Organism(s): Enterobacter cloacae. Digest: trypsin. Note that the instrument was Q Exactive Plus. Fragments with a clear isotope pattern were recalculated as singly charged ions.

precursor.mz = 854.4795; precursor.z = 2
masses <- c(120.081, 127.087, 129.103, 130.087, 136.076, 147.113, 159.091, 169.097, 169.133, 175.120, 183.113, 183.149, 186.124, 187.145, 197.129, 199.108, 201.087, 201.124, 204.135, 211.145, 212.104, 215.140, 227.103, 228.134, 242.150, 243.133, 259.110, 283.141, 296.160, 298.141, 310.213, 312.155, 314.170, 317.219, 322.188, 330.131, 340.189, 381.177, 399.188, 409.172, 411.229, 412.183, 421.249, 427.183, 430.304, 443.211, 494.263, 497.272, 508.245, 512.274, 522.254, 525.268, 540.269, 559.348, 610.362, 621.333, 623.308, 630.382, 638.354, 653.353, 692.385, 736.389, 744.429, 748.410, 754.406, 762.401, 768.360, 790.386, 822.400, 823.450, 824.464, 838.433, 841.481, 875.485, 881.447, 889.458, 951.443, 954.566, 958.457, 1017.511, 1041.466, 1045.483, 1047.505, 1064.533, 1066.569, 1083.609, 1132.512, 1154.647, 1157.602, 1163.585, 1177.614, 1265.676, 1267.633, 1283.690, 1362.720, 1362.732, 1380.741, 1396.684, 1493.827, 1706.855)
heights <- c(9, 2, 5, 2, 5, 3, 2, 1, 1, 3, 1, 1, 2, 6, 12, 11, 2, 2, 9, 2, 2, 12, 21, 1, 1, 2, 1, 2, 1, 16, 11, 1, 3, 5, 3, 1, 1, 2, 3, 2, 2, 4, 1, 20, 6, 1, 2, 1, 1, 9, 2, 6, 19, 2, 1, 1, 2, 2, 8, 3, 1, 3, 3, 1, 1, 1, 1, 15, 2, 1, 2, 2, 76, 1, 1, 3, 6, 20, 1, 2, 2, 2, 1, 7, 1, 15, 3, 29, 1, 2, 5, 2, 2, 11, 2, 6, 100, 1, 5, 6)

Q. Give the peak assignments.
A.
147.113 y1
204.135 y2
317.219 y3
430.304 y4
559.348 y5
630.382 y6
744.429 y7
841.481 y8
421.249 y8(2+)
954.566 y9
1083.609 y10
1154.647 y11
1283.690 y12
1380.741 y13
1493.827 y14
215.140 b2
754.406 b7
129.103 y1-H2O
130.087 y1-NH3
186.124 y2-H2O
1265.676 y12-H2O
1362.732 y13-H2O
197.129 b2-H2O
310.213 b3-H2O
736.389 b7-H2O
187.145 a2
183.149 internal IP-CO
199.108 internal PE-CO
201.087 internal EA
211.145 internal IP
212.104 internal PN
227.103 internal PE
243.133 internal EL
283.141 internal PNA
296.160 internal AEL-H2O
298.141 internal PEA
314.170 internal AEL
330.131 internal EAE
340.189 internal IPE
412.183 internal PNAE
427.183 internal PEAE
525.268 internal PNAEL
540.269 internal PEAEL
638.354 internal PNAELL

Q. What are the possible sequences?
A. LTIPEAELPNAELLGK
P(correct): 99%